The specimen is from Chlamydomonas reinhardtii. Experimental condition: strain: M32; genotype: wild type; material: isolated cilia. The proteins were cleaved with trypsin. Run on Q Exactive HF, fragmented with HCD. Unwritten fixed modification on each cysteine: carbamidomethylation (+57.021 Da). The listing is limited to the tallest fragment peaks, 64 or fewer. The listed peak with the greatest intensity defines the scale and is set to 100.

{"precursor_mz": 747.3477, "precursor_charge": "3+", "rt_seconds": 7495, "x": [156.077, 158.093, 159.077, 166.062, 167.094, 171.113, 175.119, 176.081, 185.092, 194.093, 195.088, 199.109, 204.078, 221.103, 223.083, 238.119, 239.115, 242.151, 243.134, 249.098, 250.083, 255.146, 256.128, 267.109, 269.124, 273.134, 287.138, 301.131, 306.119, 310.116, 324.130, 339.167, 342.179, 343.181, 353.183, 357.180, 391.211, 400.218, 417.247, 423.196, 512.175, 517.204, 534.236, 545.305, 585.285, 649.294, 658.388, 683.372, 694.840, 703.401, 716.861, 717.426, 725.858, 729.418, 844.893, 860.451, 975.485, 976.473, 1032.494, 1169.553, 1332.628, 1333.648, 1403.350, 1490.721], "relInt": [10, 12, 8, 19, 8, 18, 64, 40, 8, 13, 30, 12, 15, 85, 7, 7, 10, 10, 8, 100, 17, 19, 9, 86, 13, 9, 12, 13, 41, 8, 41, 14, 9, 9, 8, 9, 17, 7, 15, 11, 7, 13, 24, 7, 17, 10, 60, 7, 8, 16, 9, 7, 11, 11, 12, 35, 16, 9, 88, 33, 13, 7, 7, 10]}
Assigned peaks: 175.119 = y1, 417.247 = y3, 545.305 = y4, 658.388 = y5, 860.451 = y7, 975.485 = y8, 1032.494 = y9, 1169.553 = y10, 585.285 = y10++, 1332.628 = y11, 844.893 = y15++, 267.109 = b2, 324.130 = b3, 649.294 = b6, 158.093 = y1-NH3, 287.138 = y2-NH3, 400.218 = y3-NH3, 249.098 = b2-H2O, 306.119 = b3-H2O, 534.236 = b5-H2O, 239.115 = a2, 159.077 = int. TG, 167.094 = int. HG-CO, 171.113 = int. GI, 195.088 = int. HG, 199.109 = int. PT, 238.119 = int. PTG-H2O, 242.151 = int. LQ, 243.134 = int. LE, 256.128 = int. PTG, 273.134 = int. YH-CO, 301.131 = int. YH, 310.116 = int. HGD, 357.180 = int. DLQ, 423.196 = int. HGID
Proposed peptides: {"EHGIDPTGTYHGDSDLQLER": "99%"}
Chemical formula: C94H142N28O36
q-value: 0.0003
Protein: Tubulin beta-1/beta-2 chain (TUBB1, P04690)
Position in protein: 27-46
Taxon: Chlamydomonas reinhardtii
Observed mass: 2239.021 Da